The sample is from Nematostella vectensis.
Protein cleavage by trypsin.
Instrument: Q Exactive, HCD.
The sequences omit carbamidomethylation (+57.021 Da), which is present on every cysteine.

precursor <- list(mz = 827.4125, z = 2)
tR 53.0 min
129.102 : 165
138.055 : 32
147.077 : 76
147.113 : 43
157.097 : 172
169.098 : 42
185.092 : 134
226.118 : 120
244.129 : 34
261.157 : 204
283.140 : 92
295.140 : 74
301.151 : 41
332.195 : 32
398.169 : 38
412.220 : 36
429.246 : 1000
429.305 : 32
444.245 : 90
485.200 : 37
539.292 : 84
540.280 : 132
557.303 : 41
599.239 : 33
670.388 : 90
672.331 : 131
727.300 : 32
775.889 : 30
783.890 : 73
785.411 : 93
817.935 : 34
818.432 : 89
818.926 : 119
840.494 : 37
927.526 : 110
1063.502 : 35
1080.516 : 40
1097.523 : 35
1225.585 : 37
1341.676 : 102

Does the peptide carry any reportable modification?
No, nothing to report.

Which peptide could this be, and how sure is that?
1. SPQGDNQSGLLQPANK [0.99]

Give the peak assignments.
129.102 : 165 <y1-H2O>
138.055 : 32 <none>
147.077 : 76 <none>
147.113 : 43 <y1>
157.097 : 172 <a2>
169.098 : 42 <internal PA>
185.092 : 134 <b2>
226.118 : 120 <internal PQ>
244.129 : 34 <y2-NH3>
261.157 : 204 <y2>
283.140 : 92 <internal PQG>
295.140 : 74 <b3-H2O>
301.151 : 41 <none>
332.195 : 32 <y3>
398.169 : 38 <internal PQGD>
412.220 : 36 <y4-NH3>
429.246 : 1000 <y4>
429.305 : 32 <none>
444.245 : 90 <none>
485.200 : 37 <b5>
539.292 : 84 <none>
540.280 : 132 <y5-NH3>
557.303 : 41 <y5>
599.239 : 33 <b6>
670.388 : 90 <y6>
672.331 : 131 <none>
727.300 : 32 <b7>
775.889 : 30 <none>
783.890 : 73 <y15(2+)>
785.411 : 93 <none>
817.935 : 34 <none>
818.432 : 89 <none>
818.926 : 119 <none>
840.494 : 37 <y8>
927.526 : 110 <y9>
1063.502 : 35 <none>
1080.516 : 40 <none>
1097.523 : 35 <b11>
1225.585 : 37 <b12>
1341.676 : 102 <y13>